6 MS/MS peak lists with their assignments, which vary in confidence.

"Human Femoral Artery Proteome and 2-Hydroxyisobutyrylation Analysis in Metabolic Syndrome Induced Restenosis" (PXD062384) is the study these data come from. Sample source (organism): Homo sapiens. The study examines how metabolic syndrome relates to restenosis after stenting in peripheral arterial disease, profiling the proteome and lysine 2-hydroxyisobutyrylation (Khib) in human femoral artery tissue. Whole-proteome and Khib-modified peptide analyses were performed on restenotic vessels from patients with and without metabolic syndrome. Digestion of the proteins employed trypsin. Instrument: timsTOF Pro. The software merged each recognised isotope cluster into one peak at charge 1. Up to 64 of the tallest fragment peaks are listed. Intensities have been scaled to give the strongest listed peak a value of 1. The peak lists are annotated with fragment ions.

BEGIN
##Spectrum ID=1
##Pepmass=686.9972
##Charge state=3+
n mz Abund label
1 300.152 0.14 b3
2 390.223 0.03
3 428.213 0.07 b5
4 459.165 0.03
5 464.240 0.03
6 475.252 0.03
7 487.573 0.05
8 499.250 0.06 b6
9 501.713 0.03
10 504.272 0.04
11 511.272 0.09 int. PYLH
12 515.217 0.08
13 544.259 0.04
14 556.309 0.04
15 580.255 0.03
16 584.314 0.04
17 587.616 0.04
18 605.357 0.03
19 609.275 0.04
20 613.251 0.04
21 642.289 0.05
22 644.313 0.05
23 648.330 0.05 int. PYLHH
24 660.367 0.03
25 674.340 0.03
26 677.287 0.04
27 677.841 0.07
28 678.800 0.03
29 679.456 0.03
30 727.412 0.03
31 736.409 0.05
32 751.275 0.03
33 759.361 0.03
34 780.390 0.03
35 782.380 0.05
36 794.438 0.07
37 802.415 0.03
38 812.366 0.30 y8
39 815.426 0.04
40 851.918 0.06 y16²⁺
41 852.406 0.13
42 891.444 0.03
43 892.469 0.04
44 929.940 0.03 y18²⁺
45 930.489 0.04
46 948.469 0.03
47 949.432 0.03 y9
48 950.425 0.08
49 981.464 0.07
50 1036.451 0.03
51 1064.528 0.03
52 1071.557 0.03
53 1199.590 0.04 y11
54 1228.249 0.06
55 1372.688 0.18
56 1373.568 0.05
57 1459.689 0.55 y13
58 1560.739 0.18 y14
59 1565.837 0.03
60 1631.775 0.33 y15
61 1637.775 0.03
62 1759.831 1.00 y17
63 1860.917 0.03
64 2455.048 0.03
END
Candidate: [Acetyl]-SAVGAATPYLHHPGDSHSGR, probability 90%
Monoisotopic mass: 2057.9667 Da
Precursor mass error: +1.5 ppm
Protein: COMM domain-containing protein 5 (COMMD5, Q9GZQ3)
Organism: Homo sapiens
Residues the ladder does not order: S1-A2, P8-Y9, L10-H11, P13-R20

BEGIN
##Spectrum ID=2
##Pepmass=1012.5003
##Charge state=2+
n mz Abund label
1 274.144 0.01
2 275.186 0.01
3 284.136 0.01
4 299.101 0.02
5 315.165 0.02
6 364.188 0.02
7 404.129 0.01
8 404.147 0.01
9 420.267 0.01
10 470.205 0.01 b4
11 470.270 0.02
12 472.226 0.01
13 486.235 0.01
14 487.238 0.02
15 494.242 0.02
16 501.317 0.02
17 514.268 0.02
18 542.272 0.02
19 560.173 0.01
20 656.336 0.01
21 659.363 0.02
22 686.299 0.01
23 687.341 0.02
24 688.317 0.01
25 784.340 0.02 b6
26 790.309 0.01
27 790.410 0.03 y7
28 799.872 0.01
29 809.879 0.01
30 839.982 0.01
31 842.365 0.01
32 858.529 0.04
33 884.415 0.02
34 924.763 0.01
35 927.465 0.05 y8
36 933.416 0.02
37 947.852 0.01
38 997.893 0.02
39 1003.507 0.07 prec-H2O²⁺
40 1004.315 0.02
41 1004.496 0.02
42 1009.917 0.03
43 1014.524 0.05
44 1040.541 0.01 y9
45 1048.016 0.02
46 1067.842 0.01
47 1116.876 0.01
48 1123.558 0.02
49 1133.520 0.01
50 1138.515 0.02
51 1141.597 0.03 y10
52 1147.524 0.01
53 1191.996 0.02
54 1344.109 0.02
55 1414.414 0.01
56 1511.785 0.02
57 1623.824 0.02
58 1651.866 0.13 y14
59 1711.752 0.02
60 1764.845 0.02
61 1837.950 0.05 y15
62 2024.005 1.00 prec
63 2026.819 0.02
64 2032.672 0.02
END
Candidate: GEWPWQVTLHTTSPTQR, probability 99%
Monoisotopic mass: 2022.9912 Da
Precursor mass error: -2.5 ppm
Protein: Coagulation factor XI (F11, P03951)
Organism: Homo sapiens
Residues the ladder does not order: G1-E2, W5-Q6, T11-R17

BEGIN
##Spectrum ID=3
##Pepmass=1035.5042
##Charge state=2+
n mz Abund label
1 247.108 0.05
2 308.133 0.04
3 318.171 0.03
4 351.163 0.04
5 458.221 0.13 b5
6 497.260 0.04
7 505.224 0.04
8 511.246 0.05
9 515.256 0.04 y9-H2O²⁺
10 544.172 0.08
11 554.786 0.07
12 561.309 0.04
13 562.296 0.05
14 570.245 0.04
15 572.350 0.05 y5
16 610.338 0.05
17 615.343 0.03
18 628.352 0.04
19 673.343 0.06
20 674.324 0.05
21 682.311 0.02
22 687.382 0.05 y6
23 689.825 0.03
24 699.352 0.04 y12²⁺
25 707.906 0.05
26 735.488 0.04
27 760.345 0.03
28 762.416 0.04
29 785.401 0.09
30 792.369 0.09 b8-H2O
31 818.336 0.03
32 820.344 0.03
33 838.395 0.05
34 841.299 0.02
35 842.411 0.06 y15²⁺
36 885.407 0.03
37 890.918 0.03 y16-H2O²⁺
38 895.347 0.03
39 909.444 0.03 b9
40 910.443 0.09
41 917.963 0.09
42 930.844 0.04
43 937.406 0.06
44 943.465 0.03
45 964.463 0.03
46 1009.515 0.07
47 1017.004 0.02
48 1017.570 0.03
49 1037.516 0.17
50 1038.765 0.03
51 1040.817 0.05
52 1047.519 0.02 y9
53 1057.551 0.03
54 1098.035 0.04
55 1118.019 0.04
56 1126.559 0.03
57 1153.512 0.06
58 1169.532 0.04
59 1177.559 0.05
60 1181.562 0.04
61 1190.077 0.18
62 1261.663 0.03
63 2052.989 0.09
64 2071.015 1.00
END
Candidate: ALSDAQSHVNC[Carbamidomethyl]LSDLVGQR, probability 90%
Monoisotopic mass: 2068.9960 Da
Precursor mass error: -1.0 ppm
Protein: Nesprin-1 (SYNE1, Q8NF91)
Organism: Homo sapiens
Residues the ladder does not order: A1-D4, Q6-S7, H8-V9, C11-S13, L15-R19

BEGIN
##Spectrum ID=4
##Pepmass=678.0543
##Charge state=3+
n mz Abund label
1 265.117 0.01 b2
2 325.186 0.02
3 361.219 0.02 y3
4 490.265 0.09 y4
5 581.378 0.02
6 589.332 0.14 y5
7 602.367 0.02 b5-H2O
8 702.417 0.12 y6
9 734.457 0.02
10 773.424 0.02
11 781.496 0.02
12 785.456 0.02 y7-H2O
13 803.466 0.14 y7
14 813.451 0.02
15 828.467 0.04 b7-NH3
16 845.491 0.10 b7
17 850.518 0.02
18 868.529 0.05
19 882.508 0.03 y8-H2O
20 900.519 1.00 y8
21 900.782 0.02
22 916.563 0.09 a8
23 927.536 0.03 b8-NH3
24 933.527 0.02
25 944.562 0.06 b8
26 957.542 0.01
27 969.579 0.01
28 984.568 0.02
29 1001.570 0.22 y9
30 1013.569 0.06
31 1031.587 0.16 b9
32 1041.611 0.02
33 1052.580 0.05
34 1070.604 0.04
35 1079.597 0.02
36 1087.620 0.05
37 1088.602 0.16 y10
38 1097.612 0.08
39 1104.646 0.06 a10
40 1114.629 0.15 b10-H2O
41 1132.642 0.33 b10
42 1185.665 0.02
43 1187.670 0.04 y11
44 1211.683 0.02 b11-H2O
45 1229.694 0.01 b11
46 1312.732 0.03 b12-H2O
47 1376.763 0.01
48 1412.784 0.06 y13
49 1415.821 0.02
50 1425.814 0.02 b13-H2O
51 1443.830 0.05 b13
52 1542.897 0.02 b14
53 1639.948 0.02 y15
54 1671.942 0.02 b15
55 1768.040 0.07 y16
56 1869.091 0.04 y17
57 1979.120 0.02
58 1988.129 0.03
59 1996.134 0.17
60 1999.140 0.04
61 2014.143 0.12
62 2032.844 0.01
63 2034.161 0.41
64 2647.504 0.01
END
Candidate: YTKKVPQVSTPTLVEVSR, probability 99%
Monoisotopic mass: 2031.1364 Da
Precursor mass error: +2.3 ppm
Protein: Albumin (ALB, P02768)
Organism: Homo sapiens
Residues the ladder does not order: K4-V5, P6-Q7, V16-R18

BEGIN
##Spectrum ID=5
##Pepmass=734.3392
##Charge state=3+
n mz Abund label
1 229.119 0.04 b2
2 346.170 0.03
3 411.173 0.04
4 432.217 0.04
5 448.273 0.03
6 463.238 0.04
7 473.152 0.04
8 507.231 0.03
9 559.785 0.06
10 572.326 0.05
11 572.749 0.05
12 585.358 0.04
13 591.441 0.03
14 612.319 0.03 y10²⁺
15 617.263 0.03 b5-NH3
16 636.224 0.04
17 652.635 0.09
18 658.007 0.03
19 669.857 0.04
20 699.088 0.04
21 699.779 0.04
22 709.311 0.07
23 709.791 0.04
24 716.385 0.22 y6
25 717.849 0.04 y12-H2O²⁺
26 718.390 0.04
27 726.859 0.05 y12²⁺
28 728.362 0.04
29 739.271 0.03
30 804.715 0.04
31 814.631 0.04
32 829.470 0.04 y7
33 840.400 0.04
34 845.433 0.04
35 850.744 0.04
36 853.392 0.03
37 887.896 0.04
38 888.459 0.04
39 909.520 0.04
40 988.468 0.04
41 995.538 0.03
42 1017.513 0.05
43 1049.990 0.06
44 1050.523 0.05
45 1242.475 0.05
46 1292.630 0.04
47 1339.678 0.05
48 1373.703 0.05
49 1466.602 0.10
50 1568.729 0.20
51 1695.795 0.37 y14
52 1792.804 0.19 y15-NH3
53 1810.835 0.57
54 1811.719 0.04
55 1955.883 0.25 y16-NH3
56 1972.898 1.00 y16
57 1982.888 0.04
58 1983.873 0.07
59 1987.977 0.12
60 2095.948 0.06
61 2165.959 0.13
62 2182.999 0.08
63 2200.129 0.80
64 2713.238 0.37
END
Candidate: DLYNQDDNHQELGSFHIR, probability 90%
Monoisotopic mass: 2199.9934 Da
Precursor mass error: +1.1 ppm
Protein: Vacuolar protein sorting-associated protein 16 homolog (VPS16, Q9H269)
Organism: Homo sapiens
Residues the ladder does not order: D1-L2, Y3-N4, Q5-D6, D7-N8, H9-E11, G13-R18

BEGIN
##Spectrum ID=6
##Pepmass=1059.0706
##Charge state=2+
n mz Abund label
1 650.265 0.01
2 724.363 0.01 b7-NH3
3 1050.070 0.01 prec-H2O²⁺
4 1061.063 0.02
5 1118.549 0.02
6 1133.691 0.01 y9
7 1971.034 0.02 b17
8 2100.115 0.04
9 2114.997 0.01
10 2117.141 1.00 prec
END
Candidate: GLIDEVNQDFTNRINKLK, probability 60%